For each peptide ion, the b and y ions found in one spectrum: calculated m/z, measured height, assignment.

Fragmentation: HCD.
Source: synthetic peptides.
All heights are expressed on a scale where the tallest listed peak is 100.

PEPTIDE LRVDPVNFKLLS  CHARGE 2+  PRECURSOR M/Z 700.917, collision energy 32
m/z = 219.134 rel_int = 3.0 assignment = y2
m/z = 270.192 rel_int = 3.0 assignment = b2
m/z = 332.218 rel_int = 2.0 assignment = y3
m/z = 340.708 rel_int = 2.0 assignment = b6++
m/z = 369.261 rel_int = 2.0 assignment = b3
m/z = 397.730 rel_int = 5.0 assignment = b7++
m/z = 460.313 rel_int = 4.0 assignment = y4
m/z = 471.264 rel_int = 4.0 assignment = b8++
m/z = 484.288 rel_int = 52.0 assignment = b4
m/z = 535.311 rel_int = 7.0 assignment = b9++
m/z = 581.341 rel_int = 6.0 assignment = b5
m/z = 591.853 rel_int = 100.0 assignment = b10++
m/z = 607.381 rel_int = 2.0 assignment = y5
m/z = 648.395 rel_int = 35.0 assignment = b11++
m/z = 680.409 rel_int = 24.0 assignment = b6
m/z = 794.452 rel_int = 45.0 assignment = b7
m/z = 917.545 rel_int = 4.0 assignment = y8
m/z = 941.520 rel_int = 53.0 assignment = b8
m/z = 1069.615 rel_int = 23.0 assignment = b9
m/z = 1182.699 rel_int = 3.0 assignment = b10

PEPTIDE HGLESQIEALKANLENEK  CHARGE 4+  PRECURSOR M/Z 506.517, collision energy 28
m/z = 147.113 rel_int = 4.0 assignment = y1
m/z = 195.088 rel_int = 6.0 assignment = b2
m/z = 262.627 rel_int = 2.0 assignment = b5++
m/z = 276.155 rel_int = 2.0 assignment = y2
m/z = 308.172 rel_int = 9.0 assignment = b3
m/z = 326.656 rel_int = 3.0 assignment = b6++
m/z = 383.198 rel_int = 2.0 assignment = b7++
m/z = 390.198 rel_int = 9.0 assignment = y3
m/z = 437.214 rel_int = 29.0 assignment = b4
m/z = 457.921 rel_int = 2.0 assignment = y12+++
m/z = 473.254 rel_int = 18.0 assignment = y8++
m/z = 519.241 rel_int = 6.0 assignment = y4
m/z = 524.246 rel_int = 15.0 assignment = b5
m/z = 529.796 rel_int = 15.0 assignment = y9++
m/z = 565.314 rel_int = 47.0 assignment = y10++
m/z = 610.327 rel_int = 2.0 assignment = y16+++
m/z = 629.836 rel_int = 100.0 assignment = y11++
m/z = 632.325 rel_int = 4.0 assignment = y5
m/z = 652.305 rel_int = 63.0 assignment = b6
m/z = 686.378 rel_int = 40.0 assignment = y12++
m/z = 746.368 rel_int = 7.0 assignment = y6
m/z = 765.389 rel_int = 8.0 assignment = b7
m/z = 817.405 rel_int = 25.0 assignment = y7
m/z = 945.500 rel_int = 10.0 assignment = y8
m/z = 1058.584 rel_int = 2.0 assignment = y9
m/z = 1129.621 rel_int = 2.0 assignment = y10

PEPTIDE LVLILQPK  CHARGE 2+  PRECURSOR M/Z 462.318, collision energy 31
m/z = 147.113 rel_int = 4.0 assignment = y1
m/z = 213.160 rel_int = 59.0 assignment = b2
m/z = 243.158 rel_int = 2.0 assignment = y4++
m/z = 244.166 rel_int = 69.0 assignment = y2
m/z = 326.244 rel_int = 14.0 assignment = b3
m/z = 356.242 rel_int = 2.0 assignment = y6++
m/z = 372.224 rel_int = 9.0 assignment = y3
m/z = 439.328 rel_int = 3.0 assignment = b4
m/z = 485.308 rel_int = 38.0 assignment = y4
m/z = 598.392 rel_int = 32.0 assignment = y5
m/z = 711.476 rel_int = 100.0 assignment = y6
m/z = 810.545 rel_int = 8.0 assignment = y7